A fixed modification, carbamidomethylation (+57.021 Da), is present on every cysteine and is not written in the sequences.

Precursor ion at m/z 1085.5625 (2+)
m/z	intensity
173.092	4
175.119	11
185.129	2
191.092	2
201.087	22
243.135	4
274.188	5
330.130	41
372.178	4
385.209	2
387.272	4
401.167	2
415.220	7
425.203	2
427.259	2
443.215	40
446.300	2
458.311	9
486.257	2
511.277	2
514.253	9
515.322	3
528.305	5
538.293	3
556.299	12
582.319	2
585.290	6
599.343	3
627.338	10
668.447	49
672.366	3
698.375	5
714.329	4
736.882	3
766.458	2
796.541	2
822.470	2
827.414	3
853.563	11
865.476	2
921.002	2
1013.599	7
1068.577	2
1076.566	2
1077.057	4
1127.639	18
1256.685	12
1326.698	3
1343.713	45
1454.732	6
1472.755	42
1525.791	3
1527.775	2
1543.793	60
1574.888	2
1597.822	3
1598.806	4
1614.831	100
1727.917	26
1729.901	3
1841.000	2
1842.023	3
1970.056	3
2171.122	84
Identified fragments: 173.092 (a2), 175.119 (y1), 185.129 (int(IA)), 201.087 (b2), 243.135 (int(EL)), 274.188 (y2), 330.130 (b3), 372.178 (int(EEL)), 385.209 (int(IAAE)), 387.272 (y3), 415.220 (a4), 425.203 (b4-H2O), 427.259 (int(ELIA)), 443.215 (b4), 458.311 (y4), 528.305 (a5), 538.293 (b5-H2O), 556.299 (b5), 599.343 (a6), 627.338 (b6), 668.447 (y6), 672.366 (y12²⁺), 698.375 (b7), 736.882 (y13²⁺), 796.541 (y7), 827.414 (b8), 853.563 (y8), 921.002 (y17²⁺), 1013.599 (y9), 1076.566 (parent-H2O²⁺), 1077.057 (parent-NH3²⁺), 1127.639 (y10), 1256.685 (y11), 1326.698 (y12-NH3), 1343.713 (y12), 1472.755 (y13), 1525.791 (y14-H2O), 1543.793 (y14), 1614.831 (y15), 1727.917 (y16), 1841.000 (y17), 1970.056 (y18)
Putative peptide: AEELIAAESENCGKPIALVR (confidence 99%)
Modifications: only the fixed ones
Elemental formula: C92H156N26O32S
Precursor mass error: +0.2 ppm
Share of listed intensity explained: 80%
Bond coverage: 17 of 19
Protein: Gamma-aminobutyraldehyde dehydrogenase (prr2, A0ABY3Z2F9)
Position in protein: 84-103

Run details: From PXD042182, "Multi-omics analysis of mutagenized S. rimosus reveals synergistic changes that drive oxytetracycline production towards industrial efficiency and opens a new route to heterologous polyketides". The sample material stems from Streptomyces rimosus subsp. rimosus. The sample: material: cells. Proteolytic enzyme: trypsin. Data acquired on Q Exactive HF. Charge deconvolution was applied to those fragments whose charge was readable.